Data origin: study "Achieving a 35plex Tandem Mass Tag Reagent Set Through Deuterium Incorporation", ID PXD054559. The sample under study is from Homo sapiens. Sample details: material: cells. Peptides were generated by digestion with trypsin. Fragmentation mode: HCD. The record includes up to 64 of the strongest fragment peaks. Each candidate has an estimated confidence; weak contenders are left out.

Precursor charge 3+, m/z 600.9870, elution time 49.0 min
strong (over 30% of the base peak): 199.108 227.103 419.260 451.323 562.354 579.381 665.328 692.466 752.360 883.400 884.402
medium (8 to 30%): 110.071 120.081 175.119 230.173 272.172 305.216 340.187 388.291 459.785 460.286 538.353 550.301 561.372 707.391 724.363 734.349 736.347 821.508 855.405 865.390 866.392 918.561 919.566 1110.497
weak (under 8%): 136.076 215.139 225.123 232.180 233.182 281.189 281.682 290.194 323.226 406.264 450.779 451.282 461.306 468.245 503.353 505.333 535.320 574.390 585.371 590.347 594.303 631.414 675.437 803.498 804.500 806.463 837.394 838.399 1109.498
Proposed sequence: (tmtpro)-NMDSMPELQK(tmtpro) 0.99
PTMs: a TMTpro tag on the N-terminus and a TMTpro tag on K10 | Protein: Regulator of nonsense transcripts 1 (UPF1, Q92900) | Position in protein: 578-587 | Protein's organism: Homo sapiens
Peak identities: 199.11 -> internal PE-CO | 227.10 -> internal PE | 281.68 -> y2-NH3++ | 290.19 -> y2++ | 305.22 -> whole tag | 340.19 -> internal PEL | 419.26 -> b1+ | 450.78 -> y5-H2O++ | 451.32 -> y1+ | 459.79 -> y5++ | 460.29 -> y5++ iso1 | 468.25 -> internal PELQ | 550.30 -> b2+ | 561.37 -> y2-H2O+ | 562.35 -> y2-NH3+ | 579.38 -> y2+ | 665.33 -> b3+ | 675.44 -> y3-NH3+ | 692.47 -> y3+ | 724.36 -> a4+ | 734.35 -> b4-H2O+ | 752.36 -> b4+ | 803.50 -> y4-H2O+ | 821.51 -> y4+ | 855.41 -> a5+ | 865.39 -> b5-H2O+ | 883.40 -> b5+ | 884.40 -> b5+ iso1 | 918.56 -> y5+ | 919.57 -> y5+ iso1 | 1109.50 -> b7+